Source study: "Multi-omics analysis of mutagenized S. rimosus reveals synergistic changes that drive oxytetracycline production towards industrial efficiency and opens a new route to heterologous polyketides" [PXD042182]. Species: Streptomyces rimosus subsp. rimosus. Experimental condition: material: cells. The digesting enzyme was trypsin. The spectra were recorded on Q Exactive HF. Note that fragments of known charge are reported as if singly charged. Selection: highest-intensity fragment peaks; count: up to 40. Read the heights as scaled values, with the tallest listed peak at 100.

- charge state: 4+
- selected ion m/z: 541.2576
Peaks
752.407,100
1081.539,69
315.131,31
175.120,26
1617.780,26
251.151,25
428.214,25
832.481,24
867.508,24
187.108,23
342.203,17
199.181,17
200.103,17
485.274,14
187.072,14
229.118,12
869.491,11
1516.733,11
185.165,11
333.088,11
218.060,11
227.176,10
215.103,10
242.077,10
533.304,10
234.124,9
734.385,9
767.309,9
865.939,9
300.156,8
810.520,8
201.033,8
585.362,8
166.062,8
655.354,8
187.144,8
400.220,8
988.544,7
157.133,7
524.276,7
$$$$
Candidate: GC[Carbamidomethyl]DVITFDHEHVPTEHLR
Match confidence: 0.99
Alternatives: none found
Protein: N5-carboxyaminoimidazole ribonucleotide synthase (purK, A0ABY3Z505); Species: Streptomyces rimosus; Residues the ladder does not order: G1-C2, F7-E10, H11-V12, T14-L17
Peak labels: 175.120: y1 | 218.060: b2 | 333.088: b3 | 655.354: y5 | 752.407: y6 | 865.939: y14^2+ | 988.544: y8 | 1516.733: y12 | 1617.780: y13